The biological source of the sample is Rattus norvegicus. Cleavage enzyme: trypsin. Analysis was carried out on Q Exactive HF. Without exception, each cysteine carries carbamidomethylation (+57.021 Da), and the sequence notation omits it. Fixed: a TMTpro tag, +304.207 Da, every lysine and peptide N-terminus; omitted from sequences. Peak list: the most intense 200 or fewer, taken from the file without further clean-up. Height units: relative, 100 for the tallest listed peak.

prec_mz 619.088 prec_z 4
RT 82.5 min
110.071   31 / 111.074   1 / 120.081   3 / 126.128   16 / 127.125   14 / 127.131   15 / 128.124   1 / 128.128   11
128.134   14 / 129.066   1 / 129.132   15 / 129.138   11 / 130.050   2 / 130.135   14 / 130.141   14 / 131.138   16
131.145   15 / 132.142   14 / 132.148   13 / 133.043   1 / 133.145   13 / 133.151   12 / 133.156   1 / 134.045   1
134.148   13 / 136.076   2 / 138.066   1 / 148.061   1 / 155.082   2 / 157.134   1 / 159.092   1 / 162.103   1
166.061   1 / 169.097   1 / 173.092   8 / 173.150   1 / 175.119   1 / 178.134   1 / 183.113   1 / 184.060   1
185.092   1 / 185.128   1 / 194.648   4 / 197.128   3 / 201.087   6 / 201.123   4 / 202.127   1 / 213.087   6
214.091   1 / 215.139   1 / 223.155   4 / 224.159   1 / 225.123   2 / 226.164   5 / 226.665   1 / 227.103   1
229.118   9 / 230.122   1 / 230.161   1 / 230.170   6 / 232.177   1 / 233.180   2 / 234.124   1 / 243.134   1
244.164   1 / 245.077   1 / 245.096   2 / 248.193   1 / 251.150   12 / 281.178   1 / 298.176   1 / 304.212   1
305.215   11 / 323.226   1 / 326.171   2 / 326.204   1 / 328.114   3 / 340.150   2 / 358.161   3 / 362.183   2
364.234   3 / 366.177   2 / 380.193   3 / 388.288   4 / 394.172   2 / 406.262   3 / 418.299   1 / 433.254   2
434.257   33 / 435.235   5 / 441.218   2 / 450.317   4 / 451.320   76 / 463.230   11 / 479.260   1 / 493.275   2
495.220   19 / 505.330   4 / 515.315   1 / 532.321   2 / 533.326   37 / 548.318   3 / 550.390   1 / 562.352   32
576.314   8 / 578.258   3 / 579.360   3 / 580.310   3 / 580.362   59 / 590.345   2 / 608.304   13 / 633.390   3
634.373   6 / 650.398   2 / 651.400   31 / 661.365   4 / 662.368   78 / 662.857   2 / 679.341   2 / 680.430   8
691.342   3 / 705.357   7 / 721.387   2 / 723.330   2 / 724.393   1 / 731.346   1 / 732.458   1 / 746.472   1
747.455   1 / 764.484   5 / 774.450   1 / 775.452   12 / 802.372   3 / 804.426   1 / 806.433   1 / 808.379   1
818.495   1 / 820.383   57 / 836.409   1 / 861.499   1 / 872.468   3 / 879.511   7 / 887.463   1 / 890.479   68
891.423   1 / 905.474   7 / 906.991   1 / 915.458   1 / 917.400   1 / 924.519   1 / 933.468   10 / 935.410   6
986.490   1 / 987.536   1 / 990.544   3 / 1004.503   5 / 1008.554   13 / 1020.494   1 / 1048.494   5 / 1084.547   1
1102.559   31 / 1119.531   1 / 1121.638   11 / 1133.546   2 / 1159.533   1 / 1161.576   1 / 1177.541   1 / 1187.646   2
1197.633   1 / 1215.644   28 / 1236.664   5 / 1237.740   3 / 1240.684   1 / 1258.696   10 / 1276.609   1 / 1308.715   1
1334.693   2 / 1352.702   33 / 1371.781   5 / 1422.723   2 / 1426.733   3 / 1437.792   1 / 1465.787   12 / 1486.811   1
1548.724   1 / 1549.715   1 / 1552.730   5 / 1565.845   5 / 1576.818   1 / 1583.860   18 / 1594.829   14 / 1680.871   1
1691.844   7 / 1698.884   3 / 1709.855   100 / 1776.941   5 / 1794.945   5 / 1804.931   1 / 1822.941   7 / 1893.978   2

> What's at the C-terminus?
K, that is, lysine.

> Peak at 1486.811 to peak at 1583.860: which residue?
The gap comes to 97.049. The residue that fits is proline (P), residue mass 97.053.

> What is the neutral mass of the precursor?
That works out to 2472.323 Da: (m/z − 1.00728) × 4.

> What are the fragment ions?
y1 +K (451.320); y1(2+) (226.164); y2 +E (580.362); y3 +A (651.400); y3(2+) (326.204); y4 +I (764.484); y5 +D (879.511); y6 +E (1008.554); y7 +L (1121.638); y8 +H (1258.696); y9 +I (1371.781); y10 +D (1486.811); y11 +P (1583.860); y12 +D (1698.884); b1 +E (434.257); b2 +V (533.326); b3 +E (662.368); b4 +L (775.452); b5 +D (890.479); b6 +P (987.536); b7 +D (1102.559); b8 +I (1215.644); b9 +H (1352.702); b10 +L (1465.787); b11 +E (1594.829); b12 +D (1709.855); b13 +I (1822.941); b14 +A (1893.978); y2-H2O (562.352); y3-H2O (633.390); y4-H2O (746.472); y4-NH3 (747.455); y5-H2O (861.499); y6-H2O (990.544); y8-H2O (1240.684); y11-H2O (1565.845); y12-H2O (1680.871); y13-NH3 (1794.945); b2-H2O (515.315); b5-H2O (872.468); b7-H2O (1084.547); b8-H2O (1197.633); b9-H2O (1334.693); b10-H2O(2+) (724.393); b11-H2O (1576.818); b12-H2O (1691.844); b13-H2O (1804.931); a1 (406.262); a2 (505.330); a3 (634.373); a8 (1187.646); a10 (1437.792); internal IA-CO (157.134); internal AE-CO (173.092); internal DP-CO (185.092); internal IA (185.128); internal AE (201.087); internal VE-CO (201.123); internal DP (213.087); internal EL-CO (215.139); internal IH-CO (223.155); internal EL-H2O (225.123); internal VE (229.118); internal EL (243.134); internal ED (245.077); internal IH (251.150); internal LDP (326.171); internal DPD (328.114); internal ELD-H2O (340.150); internal ELD (358.161); internal HLE-H2O (362.183); internal IHL (364.234); internal DIH (366.177); internal HLE (380.193); internal PDIH (463.230); internal DIHL (479.260); internal IHLE (493.275); internal HLED (495.220); internal PDIHL (576.314); internal PDIHLE (705.357); imm(H) (110.071); cleaved tag (305.215); tag reporter (126.128); tag reporter (127.125); tag reporter (127.131); tag reporter (128.124); tag reporter (128.128); tag reporter (128.134); tag reporter (129.132); tag reporter (129.138); tag reporter (130.135); tag reporter (130.141); tag reporter (131.138); tag reporter (131.145); tag reporter (132.142); tag reporter (132.148); tag reporter (133.145); tag reporter (133.151); tag reporter (133.156); tag reporter (134.148); imm(H) iso1 (111.074); internal VE-CO iso1 (202.127); internal DP iso1 (214.091); internal IH-CO iso1 (224.159); y1(2+) iso1 (226.665); internal VE iso1 (230.122)

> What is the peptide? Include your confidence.
EVELDPDIHLEDIAEK [99%]

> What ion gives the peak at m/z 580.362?
Identity of m/z 580.362: y2 - the last 2 residues (EK), charge 1+.

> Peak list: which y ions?
y1, y2, y3, y4, y5, y6, y7, y8, y9, y10, y11 and y12.

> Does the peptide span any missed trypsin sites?
No.

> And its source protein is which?
Katanin p60 ATPase-containing subunit A-like 1 (Katnal1, Q5XIK7), residues 394 to 409.